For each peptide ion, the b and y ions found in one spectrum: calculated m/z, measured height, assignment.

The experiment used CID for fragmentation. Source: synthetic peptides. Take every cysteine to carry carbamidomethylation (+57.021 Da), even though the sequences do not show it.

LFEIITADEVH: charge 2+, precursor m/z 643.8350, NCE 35
255.15 26 y2
261.16 230 b2
384.19 77 y3
390.20 384 b3
499.21 333 y4
503.29 487 b4
513.76 230 y9^2+
570.25 384 y5
587.29 51 y10^2+
616.37 589 b5
671.30 999 y6
717.42 179 b6
784.38 692 y7
788.46 77 b7
897.47 230 y8
903.48 26 b8
1026.51 333 y9
1131.59 51 b10

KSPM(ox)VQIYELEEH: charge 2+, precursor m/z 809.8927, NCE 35
285.12 50 y2
344.18 30 b6^2+
414.16 50 y3
460.22 10 b4
527.25 100 y4
559.29 50 b5
653.80 60 y10^2+
656.29 90 y5
667.84 20 b11^2+
687.35 30 b6
702.33 999 y11^2+
732.36 20 b12^2+
745.85 320 y12^2+
800.43 290 b7
819.35 180 y6
932.44 140 y7
963.50 50 b8
1060.49 140 y8
1092.54 100 b9
1159.56 130 y9
1205.62 70 b10
1306.60 20 y10
1334.67 170 b11
1403.65 100 y11
1463.71 280 b12
1490.68 40 y12

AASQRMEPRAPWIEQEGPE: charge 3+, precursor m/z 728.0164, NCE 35
245.11 100 y2
302.13 80 y3
431.18 140 y4
514.27 60 b5
549.78 90 b10^2+
559.24 80 y5
598.30 30 b11^2+
645.31 20 b6
656.32 20 y11^2+
688.28 160 y6
691.34 220 b12^2+
704.85 60 y12^2+
747.89 460 b13^2+
774.36 40 b7
801.36 50 y7
812.41 290 b14^2+
834.89 20 y14^2+
871.41 10 b8
876.44 370 b15^2+
940.96 699 b16^2+
969.47 999 b17^2+
976.97 30 y16^2+
987.44 20 y8
1020.48 40 y17^2+
1084.49 30 y9
1155.53 20 y10

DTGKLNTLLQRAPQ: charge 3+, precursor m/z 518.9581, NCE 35
244.13 235 y2
258.14 59 b5^2+
300.17 59 y5^2+
315.17 59 y3
356.71 294 y6^2+
413.25 176 y7^2+
422.23 353 b8^2+
463.77 59 y8^2+
471.27 294 y4
478.77 353 b9^2+
599.33 470 y5
620.85 235 b11^2+
629.33 59 b6
641.39 411 y11^2+
656.37 999 b12^2+
669.90 176 y12^2+
704.90 940 b13^2+
712.41 411 y6
720.42 118 y13^2+
730.37 235 b7
843.46 176 b8

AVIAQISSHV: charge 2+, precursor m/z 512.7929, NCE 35
171.11 100 b2
255.15 40 y2
284.20 140 b3
335.68 20 y6^2+
342.18 110 y3
355.23 120 b4
371.20 20 y7^2+
427.74 509 y8^2+
429.21 320 y4
454.25 999 b9^2+
477.27 40 y9^2+
483.29 140 b5
542.29 200 y5
596.38 250 b6
670.35 240 y6
683.41 110 b7
741.39 380 y7
770.44 30 b8
854.47 340 y8
907.50 140 b9

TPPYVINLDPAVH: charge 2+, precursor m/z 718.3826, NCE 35
255.15 49 y2
296.16 24 b3
326.18 24 y3
383.20 12 y7^2+
423.24 731 y4
439.74 12 y8^2+
459.22 85 b4
538.26 256 y5
558.29 268 b5
570.81 61 y10^2+
619.33 999 y11^2+
651.35 426 y6
667.86 695 y12^2+
671.38 341 b6
765.39 463 y7
785.42 122 b7
878.47 597 y8
898.50 207 b8
977.54 280 y9
1013.53 682 b9
1140.60 97 y10
1181.62 49 b11
1237.66 646 y11
1280.69 244 b12

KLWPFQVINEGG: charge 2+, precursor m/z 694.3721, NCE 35
242.19 51 b2
262.10 41 y3
376.15 184 y4
400.73 20 b6^2+
428.27 714 b3
450.26 51 b7^2+
489.23 224 y5
506.80 51 b8^2+
525.32 51 b4
563.82 194 b9^2+
588.30 296 y6
628.35 693 b10^2+
656.86 500 b11^2+
672.39 652 b5
716.36 82 y7
800.45 296 b6
863.43 61 y8
899.51 500 b7
960.48 999 y9
1012.60 550 b8
1126.64 214 b9
1146.56 153 y10
1255.68 31 b10
1259.64 31 y11